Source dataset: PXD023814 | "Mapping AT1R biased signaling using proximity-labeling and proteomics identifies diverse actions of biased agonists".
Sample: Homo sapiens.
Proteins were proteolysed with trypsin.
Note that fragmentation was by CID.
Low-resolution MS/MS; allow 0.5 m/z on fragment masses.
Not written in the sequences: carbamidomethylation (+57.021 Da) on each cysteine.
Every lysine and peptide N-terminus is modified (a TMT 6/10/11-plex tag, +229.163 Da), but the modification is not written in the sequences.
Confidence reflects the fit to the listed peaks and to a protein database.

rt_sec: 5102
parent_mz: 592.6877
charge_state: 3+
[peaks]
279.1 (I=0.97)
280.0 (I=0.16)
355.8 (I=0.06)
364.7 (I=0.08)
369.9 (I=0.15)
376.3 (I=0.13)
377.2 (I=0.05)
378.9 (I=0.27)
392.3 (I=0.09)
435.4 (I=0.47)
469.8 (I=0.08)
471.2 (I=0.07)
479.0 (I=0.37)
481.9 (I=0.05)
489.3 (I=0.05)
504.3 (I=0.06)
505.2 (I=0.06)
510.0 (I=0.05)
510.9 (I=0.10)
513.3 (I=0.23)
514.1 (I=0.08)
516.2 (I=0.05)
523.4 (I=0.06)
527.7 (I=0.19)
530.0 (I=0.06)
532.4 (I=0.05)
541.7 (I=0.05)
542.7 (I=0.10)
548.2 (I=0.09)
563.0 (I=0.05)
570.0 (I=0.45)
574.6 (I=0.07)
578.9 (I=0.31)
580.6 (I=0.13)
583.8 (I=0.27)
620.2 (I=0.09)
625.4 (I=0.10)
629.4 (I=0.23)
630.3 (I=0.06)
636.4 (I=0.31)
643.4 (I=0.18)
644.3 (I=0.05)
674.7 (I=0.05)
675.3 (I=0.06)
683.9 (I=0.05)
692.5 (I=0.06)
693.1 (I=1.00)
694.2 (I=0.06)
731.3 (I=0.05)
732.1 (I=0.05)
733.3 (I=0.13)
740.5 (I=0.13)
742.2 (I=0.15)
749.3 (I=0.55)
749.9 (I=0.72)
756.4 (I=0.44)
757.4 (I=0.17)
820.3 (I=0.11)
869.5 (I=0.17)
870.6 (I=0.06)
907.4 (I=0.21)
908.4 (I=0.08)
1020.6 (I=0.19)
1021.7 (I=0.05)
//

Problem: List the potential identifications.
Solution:
#1 VLNSIISSLDLLPY 0.90

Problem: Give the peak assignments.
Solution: y2 279.1, b5++ 378.9, y3 392.3, b6++ 435.4, b7-H2O++ 469.8, b7++ 479.0, b8-H2O++ 513.3, b9-H2O++ 570.0, b9++ 578.9, y5 620.2, b4-H2O 625.4, b10++ 636.4, b4 643.4, b4 isotope 644.3, b11-H2O++ 683.9, b11++ 693.1, y6 733.3, b12-H2O++ 740.5, b12++ 749.9, b5 756.4, b5 isotope 757.4, y7 820.3, b6 869.5, b6 isotope 870.6, y8 907.4, y8 isotope 908.4, y9 1020.6, y9 isotope 1021.7

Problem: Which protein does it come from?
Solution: Ras GTPase-activating-like protein IQGAP2 (IQGAP2, Q13576), residues 1058 to 1071.

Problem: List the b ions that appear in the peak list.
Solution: b4, b5, b6, b7, b9, b10, b11 and b12.

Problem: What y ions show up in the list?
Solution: y2, y3, y5, y6, y7, y8 and y9.

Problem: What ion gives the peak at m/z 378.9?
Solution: m/z 378.9 is labelled b5++, which refers to the first 5 residues (VLNSI), charge 2+.